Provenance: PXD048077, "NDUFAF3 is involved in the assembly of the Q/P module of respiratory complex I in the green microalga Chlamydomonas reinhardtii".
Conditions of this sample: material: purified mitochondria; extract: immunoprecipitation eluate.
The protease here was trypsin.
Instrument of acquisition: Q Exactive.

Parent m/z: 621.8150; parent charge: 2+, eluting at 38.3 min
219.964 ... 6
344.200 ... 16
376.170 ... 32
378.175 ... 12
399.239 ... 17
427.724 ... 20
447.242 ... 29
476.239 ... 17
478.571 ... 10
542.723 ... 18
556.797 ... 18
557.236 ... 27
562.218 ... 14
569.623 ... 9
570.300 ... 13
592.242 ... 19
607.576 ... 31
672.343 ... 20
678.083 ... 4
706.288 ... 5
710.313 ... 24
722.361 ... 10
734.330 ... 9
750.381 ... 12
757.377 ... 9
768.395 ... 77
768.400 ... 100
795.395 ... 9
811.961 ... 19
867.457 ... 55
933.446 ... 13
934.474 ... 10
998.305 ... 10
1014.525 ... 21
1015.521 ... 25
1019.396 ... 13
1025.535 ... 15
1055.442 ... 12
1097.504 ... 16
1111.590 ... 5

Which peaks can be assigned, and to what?
570.300: y4, 768.395: y6 +PT, 867.457: y7 +V, 1014.525: y8 +F, 1111.590: y9 +P, 376.170: b3 +MPF, 933.446: b8, 750.381: y6-H2O, 344.200: int PFV, 1015.521: y8 iso1

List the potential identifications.
1) MPFVPTPYYK (confidence 0.99)

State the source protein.
Aminomethyltransferase (CHLRE_03g193750v5, A0A2K3DYI9), residues 403 to 412.

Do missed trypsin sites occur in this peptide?
The peptide contains none.